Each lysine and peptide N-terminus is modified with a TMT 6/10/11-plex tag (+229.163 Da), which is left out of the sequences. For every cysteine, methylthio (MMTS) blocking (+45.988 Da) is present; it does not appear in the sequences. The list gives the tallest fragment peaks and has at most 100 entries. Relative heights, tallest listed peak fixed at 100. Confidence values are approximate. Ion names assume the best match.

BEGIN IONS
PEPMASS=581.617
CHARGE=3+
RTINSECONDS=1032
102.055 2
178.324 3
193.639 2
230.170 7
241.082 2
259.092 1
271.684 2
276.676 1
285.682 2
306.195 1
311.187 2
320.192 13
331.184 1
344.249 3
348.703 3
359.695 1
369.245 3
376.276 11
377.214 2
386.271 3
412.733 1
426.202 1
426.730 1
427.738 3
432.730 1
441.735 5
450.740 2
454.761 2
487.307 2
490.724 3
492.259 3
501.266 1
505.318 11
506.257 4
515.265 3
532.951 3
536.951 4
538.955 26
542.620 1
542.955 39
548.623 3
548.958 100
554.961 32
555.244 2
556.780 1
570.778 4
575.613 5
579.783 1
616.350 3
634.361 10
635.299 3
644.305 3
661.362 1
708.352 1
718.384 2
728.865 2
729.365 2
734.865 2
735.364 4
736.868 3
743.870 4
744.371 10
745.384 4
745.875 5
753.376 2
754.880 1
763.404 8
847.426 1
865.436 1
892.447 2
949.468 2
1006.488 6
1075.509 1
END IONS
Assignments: [(376.28, "y1 +K"), (505.32, "y2 +E"), (634.36, "y3 +E"), (763.40, "y4 +E"), (892.45, "y5 +E"), (949.47, "y6 +G"), (1006.49, "y7 +G"), (386.27, "b1 +R"), (193.64, "b1(2+)"), (285.68, "b3(2+) +PS"), (426.20, "b6(2+) +S[Phospho]GG"), (490.72, "b7(2+) +E"), (555.24, "b8(2+) +E"), (487.31, "y2-H2O"), (616.35, "y3-H2O"), (1075.51, "y8-H3PO4"), (276.68, "b3-H2O(2+)"), (320.19, "b4-H3PO4(2+)"), (348.70, "b5-H3PO4(2+)"), (377.21, "b6-H3PO4(2+)"), (441.74, "b7-H3PO4(2+)"), (506.26, "b8-H3PO4(2+)"), (570.78, "b9-H3PO4(2+)"), (635.30, "b10-H3PO4(2+)"), (548.96, "prec-H3PO4(3+)"), (575.61, "prec-H2O(3+)"), (241.08, "internal EE-H2O"), (259.09, "internal EE"), (102.06, "immonium E"), (230.17, "intact tag")]
Peptide call: RPSS[Phospho]GGEEEEK
P(correct): 0.70
Could also be: RPS[Phospho]SGGEEEEK (confidence 0.30)
From protein: Cell cycle and apoptosis regulator protein 2 (Ccar2, Q8VDP4)
Residues: 623-633
Precursor neutral mass: 1741.829 Da

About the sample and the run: Sample source (organism): Mus musculus. The sample: strain: C57BL/6J; material: quadriceps muscle; extract: TiO2 phosphopeptide enrichment (acetyl-lysine flow-through); sex: male; mixed groups: young, aged, aged + Corylin, pooled reference. Proteolytic enzyme: trypsin. Instrument | Orbitrap Fusion Lumos.